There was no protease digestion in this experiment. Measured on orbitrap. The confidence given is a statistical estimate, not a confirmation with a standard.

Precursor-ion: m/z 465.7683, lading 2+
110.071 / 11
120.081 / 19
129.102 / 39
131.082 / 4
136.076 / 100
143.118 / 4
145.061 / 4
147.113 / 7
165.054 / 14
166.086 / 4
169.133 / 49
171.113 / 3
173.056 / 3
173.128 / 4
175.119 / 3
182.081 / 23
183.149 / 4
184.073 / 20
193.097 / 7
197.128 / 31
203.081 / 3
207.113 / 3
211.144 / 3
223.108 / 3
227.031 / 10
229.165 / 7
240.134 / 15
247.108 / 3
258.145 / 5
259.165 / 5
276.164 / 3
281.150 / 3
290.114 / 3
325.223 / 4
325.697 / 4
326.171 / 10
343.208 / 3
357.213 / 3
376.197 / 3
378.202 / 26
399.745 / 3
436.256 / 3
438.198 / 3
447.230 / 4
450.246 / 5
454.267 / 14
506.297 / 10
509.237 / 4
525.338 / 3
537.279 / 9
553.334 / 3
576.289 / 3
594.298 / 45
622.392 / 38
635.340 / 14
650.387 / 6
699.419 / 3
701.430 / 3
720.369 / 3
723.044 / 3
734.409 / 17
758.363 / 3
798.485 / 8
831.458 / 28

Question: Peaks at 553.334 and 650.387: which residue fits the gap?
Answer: Gap: 97.053 | Match: proline (P) | Residue mass: 97.053

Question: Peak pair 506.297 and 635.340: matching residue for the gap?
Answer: The residue mass of glutamate (E) is 129.043, which matches the gap of 129.043.

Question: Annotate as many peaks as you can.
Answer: 182.081 y1 +Y, 281.150 y2 +V, 378.202 y3 +P, 506.297 y4 +K, 635.340 y5 +E, 734.409 y6 +V, 831.458 y7 +P, 197.128 b2 +VP, 553.334 b5 +VEK, 650.387 b6 +P, 325.697 b6^2+, 169.133 a2, 525.338 a5, 622.392 a6, 240.134 int. EK-H2O, 258.145 int. EK, 325.223 int. KPV, 326.171 int. PVE, 357.213 int. VEK, 454.267 int. PVEK, 136.076 Y immonium

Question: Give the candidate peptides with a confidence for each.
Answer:
- VPVEKPVY (0.99)

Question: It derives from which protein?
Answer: DNA topoisomerase I, mitochondrial (TOP1MT, Q969P6), residues 377 to 384.

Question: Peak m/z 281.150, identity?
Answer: The annotation at m/z 281.150 is y2, which stands for the last 2 residues (VY), charge 1+.

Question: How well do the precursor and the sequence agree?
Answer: The calculated value is m/z 465.7684, and the resulting error is -0.2 ppm.